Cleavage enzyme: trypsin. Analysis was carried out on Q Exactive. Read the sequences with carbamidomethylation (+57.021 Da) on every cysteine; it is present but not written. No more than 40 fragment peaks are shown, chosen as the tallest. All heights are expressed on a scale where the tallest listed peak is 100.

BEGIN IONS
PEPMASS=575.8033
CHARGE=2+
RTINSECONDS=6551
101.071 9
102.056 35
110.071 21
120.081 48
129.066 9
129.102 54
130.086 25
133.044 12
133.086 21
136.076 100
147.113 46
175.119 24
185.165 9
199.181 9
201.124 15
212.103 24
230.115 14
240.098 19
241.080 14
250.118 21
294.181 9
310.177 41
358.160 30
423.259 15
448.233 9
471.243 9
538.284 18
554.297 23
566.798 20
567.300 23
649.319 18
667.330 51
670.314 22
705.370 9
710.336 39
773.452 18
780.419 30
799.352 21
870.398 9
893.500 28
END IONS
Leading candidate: QELIEDLYK (prob. 99%)
Mods: none
Chemical formula: C52H83N11O18
Monoisotopic mass: 1149.5918 Da
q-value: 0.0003
Source protein: Uncharacterized protein (SHCRBa_119_B13_F_130, A0A059Q0M7)
Protein positions: 513-521
Neutral mass: 1149.592 Da
Order taken from the database: Q1-E2
Assignments: 136.076: immonium Y | 129.102: y1-H2O | 667.330: y5 | 147.113: y1 | 310.177: y2 | 710.336: b6-H2O | 102.056: immonium E | 358.160: internal IED | 780.419: y6 | 893.500: y7 | 130.086: y1-NH3 | 567.300: precursor-H2O++ 13C | 566.798: precursor-H2O++ | 240.098: b2-H2O | 649.319: y5-H2O | 538.284: y4 | 423.259: y3 | 230.115: a2 | 241.080: b2-NH3 | 101.071: a1 | 471.243: internal LIED